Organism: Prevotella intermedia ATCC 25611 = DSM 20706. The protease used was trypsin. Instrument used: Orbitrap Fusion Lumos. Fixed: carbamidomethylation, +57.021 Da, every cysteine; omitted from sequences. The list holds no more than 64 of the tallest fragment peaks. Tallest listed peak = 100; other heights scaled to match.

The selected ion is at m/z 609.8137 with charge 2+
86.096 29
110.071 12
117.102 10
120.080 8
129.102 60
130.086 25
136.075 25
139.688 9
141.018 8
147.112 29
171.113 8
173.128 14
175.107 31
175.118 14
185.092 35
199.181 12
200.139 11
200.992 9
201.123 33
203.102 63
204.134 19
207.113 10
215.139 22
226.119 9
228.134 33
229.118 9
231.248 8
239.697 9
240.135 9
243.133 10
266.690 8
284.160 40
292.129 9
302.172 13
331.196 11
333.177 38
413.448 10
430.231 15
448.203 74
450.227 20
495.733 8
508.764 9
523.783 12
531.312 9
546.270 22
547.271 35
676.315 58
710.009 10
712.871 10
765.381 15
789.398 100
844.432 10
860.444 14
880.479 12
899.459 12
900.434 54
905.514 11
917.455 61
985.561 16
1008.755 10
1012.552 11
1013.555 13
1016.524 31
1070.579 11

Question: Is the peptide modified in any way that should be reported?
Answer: Yes. Modification(s): deamidation on N8.

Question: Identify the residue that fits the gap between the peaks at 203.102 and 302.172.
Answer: With a residue mass of 99.068, valine (V) matches the gap of 99.070.

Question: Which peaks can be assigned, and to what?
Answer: [(86.096, "imm. L/I"), (129.102, "y1-H2O+"), (130.086, "y1-NH3+"), (147.112, "y1+"), (173.128, "internal TV-CO"), (175.107, "a2+"), (185.092, "b2-H2O+"), (200.139, "internal VQ-CO"), (201.123, "internal TV"), (203.102, "b2+"), (215.139, "internal IE-CO"), (228.134, "internal VQ"), (229.118, "internal EV"), (243.133, "internal IE"), (284.160, "b3-H2O+"), (302.172, "b3+"), (333.177, "y3+"), (430.231, "b4+"), (448.203, "y4+"), (450.227, "y8-H2O++"), (508.764, "y9++"), (547.271, "y5+"), (676.315, "y6+"), (789.398, "y7+"), (900.434, "y8-NH3+"), (917.455, "y8+"), (1016.524, "y9+")]

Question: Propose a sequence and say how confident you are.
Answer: TTVQIEVN(+0.98)GEK
Match confidence: confident, 99%
Runners-up: none in contention

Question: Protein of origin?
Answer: Por secretion system protein (CLI71_08115, A0A2A6EF27), residues 341 to 351; number of other genes with the same peptide: 13.

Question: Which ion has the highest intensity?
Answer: You are looking at y7+ at m/z 789.398, which corresponds to the last 7 residues (IEVNGEK), charge 1+.

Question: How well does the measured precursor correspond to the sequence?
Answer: theoretical_mz=609.8143; error=-0.9 ppm.